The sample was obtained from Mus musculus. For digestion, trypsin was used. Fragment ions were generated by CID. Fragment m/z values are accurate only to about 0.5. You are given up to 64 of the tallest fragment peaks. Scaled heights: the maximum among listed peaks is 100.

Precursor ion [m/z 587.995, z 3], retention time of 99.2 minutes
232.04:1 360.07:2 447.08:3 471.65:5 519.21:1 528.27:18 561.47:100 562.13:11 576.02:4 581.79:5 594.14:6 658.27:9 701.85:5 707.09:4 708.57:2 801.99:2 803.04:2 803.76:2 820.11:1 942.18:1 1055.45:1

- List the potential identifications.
  #1 [TMT6plex]-TTEPNGLLLFSQGR [confident, 99%]

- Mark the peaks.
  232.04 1 y2
360.07 2 y3
447.08 3 y4
471.65 5 b7^2
519.21 1 ?
528.27 18 b8^2
561.47 100 ?
562.13 11 ?
576.02 4 ?
581.79 5 p-18^3
594.14 6 y5
658.27 9 b4
701.85 5 b11^2
707.09 4 ?
708.57 2 ?
801.99 2 ?
803.04 2 ?
803.76 2 ?
820.11 1 ?
942.18 1 ?
1055.45 1 b8

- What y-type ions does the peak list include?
  y2, y3, y4 and y5.

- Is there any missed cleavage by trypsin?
  The peptide contains none.